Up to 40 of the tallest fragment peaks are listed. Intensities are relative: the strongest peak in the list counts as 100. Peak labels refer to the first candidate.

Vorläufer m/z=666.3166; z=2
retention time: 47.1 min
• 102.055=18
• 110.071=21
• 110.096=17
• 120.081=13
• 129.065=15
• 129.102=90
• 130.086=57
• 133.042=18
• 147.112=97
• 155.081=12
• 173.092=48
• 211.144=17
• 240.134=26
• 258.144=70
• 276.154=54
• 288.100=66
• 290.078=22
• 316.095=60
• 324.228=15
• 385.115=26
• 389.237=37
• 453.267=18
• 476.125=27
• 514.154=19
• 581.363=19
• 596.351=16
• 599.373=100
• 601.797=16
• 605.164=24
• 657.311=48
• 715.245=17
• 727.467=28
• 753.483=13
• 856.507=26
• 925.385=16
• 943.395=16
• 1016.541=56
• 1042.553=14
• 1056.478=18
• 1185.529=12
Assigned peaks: {"y5": 599.373, "y1": 147.112, "y1-H2O": 129.102, "y2-H2O": 258.144, "a2": 288.100, "b2": 316.095, "y1-NH3": 130.086, "y8": 1016.541, "y2": 276.154, "p-H2O(2+)": 657.311, "y3": 389.237, "y6": 727.467, "b3": 476.125, "y7": 856.507, "b4": 605.164, "internal-C(cam)E": 290.078, "y5-H2O": 581.363, "internal-PLLE": 453.267, "imm(C(cam))": 133.042, "b8": 1056.478, "imm(E)": 102.055, "internal-PL": 211.144, "b5-H2O": 715.245, "b7-H2O": 925.385, "b7": 943.395, "internal-PLL": 324.228, "b9": 1185.529}
Matches:
- (+26)-EC(cam)C(cam)EKPLLEK (90%)
Mass error: -5.6 ppm
Bond coverage: 7 of 9
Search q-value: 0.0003
Organism: Homo sapiens
Stretches of unproven order: E1-C2, P6-L7

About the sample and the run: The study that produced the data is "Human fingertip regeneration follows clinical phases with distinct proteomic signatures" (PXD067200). The origin of the sample is Homo sapiens. Human fingertip amputations were treated with a silicone finger cap with a reservoir from which wound fluid was collected at regular intervals during regeneration. Wound fluid proteomes were profiled by gel-based LC-MS/MS to characterize four clinically defined regeneration phases (coagulation, hypergranulation, proliferation, epithelialization). Each wound fluid sample was separated on a gel and cut into several regions that were measured separately. Conditions of this sample: material: wound fluid; clinical group: fingertip amputation wound; treatment: silicone finger cap. Proteolysis was carried out with trypsin. Instrument | Q Exactive HF.